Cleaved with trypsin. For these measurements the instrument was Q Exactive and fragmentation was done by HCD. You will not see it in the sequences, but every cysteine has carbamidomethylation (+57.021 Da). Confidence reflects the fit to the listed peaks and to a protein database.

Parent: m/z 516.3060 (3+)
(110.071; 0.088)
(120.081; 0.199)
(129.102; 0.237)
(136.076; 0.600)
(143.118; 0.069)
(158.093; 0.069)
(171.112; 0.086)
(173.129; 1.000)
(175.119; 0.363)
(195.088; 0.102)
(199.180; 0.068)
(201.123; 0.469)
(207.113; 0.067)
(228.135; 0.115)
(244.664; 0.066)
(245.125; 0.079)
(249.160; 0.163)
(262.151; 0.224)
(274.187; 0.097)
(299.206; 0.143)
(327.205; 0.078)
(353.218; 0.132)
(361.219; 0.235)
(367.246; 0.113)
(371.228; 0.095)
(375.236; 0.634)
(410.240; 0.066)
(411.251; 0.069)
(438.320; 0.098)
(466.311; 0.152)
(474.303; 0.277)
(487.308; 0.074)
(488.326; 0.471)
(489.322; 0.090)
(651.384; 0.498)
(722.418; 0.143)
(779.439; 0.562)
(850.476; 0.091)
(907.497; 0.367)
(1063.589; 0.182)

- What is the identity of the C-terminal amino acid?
  Arginine, i.e. R.

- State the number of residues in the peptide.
  16 amino acid residues.

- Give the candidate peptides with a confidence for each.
  SIIGIGVGAGAYILSR, 0.99

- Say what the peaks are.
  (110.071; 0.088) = ?
(120.081; 0.199) = ?
(129.102; 0.237) = ?
(136.076; 0.600) = imm Y
(143.118; 0.069) = IG-CO internal
(158.093; 0.069) = y_1-NH3
(171.112; 0.086) = IG internal
(173.129; 1.000) = a_2
(175.119; 0.363) = y_1
(195.088; 0.102) = ?
(199.180; 0.068) = ?
(201.123; 0.469) = b_2
(207.113; 0.067) = ?
(228.135; 0.115) = GIG internal
(244.664; 0.066) = y_4++
(245.125; 0.079) = y_2-NH3
(249.160; 0.163) = ?
(262.151; 0.224) = y_2
(274.187; 0.097) = ?
(299.206; 0.143) = ?
(327.205; 0.078) = GIGV internal
(353.218; 0.132) = b_4-H2O
(361.219; 0.235) = ?
(367.246; 0.113) = ?
(371.228; 0.095) = b_4
(375.236; 0.634) = y_3
(410.240; 0.066) = ?
(411.251; 0.069) = ?
(438.320; 0.098) = ?
(466.311; 0.152) = ?
(474.303; 0.277) = ?
(487.308; 0.074) = ?
(488.326; 0.471) = y_4
(489.322; 0.090) = ?
(651.384; 0.498) = y_5
(722.418; 0.143) = y_6
(779.439; 0.562) = y_7
(850.476; 0.091) = y_8
(907.497; 0.367) = y_9
(1063.589; 0.182) = y_11